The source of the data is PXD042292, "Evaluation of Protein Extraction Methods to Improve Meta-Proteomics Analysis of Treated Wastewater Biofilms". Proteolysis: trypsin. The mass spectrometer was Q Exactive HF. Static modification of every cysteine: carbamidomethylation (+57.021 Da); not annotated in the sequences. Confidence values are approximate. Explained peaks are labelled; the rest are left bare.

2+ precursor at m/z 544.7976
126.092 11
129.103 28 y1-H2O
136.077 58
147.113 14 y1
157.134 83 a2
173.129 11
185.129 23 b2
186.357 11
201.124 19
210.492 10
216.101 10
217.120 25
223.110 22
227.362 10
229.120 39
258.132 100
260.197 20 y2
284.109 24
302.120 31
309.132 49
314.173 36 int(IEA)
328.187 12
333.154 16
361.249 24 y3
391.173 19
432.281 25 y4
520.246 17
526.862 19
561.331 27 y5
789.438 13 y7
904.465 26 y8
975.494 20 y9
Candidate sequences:
- LADDIEATLK 0.99
Modified residues: none
Molecular formula: C47H81N11O18
Backbone bonds with an ion: 8 of 9
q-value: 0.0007
Order not fixed by the main ion series: D4-I5